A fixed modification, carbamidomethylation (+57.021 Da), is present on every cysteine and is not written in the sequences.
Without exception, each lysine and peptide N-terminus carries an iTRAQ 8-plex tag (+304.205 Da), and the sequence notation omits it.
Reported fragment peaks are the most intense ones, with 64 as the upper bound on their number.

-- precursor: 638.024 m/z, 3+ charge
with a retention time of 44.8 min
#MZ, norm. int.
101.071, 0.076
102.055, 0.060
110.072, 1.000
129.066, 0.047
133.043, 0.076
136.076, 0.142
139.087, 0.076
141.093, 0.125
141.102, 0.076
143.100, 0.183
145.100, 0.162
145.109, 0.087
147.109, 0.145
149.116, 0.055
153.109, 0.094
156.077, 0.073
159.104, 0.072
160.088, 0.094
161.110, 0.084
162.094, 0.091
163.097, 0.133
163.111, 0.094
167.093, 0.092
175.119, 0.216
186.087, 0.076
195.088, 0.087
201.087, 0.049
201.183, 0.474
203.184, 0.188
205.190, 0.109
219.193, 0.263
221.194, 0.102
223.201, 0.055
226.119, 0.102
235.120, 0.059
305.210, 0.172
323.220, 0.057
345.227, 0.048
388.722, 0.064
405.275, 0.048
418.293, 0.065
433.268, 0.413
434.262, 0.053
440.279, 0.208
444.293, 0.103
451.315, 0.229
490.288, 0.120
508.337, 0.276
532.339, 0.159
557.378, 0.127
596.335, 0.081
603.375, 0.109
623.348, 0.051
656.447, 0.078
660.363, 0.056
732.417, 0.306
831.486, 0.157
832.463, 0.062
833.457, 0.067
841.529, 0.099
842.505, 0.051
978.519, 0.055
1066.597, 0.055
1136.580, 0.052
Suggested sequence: QVAEVFTGHMGK
Reliability: firm
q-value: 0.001
Protein: ATP synthase F(1) complex subunit beta, mitochondrial (ATP5F1B, P06576)
Termini: one end was not made by the enzyme
Order not shown by the fragments: F6-T7, H9-M10
Fragment annotation:
101.07  Q immonium
102.06  E immonium
110.07  H immonium
305.21  intact tag
388.72  y4²⁺
405.28  a1
433.27  b1
451.32  y1
508.34  y2
532.34  b2
603.38  b3
732.42  b4
831.49  b5
833.46  y5

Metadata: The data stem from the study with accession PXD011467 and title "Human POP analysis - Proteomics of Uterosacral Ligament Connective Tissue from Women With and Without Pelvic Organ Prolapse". The sample comes from Homo sapiens. Experimental condition: material: uterosacral ligament connective tissue. Digestion protease: trypsin. The data come from Q Exactive.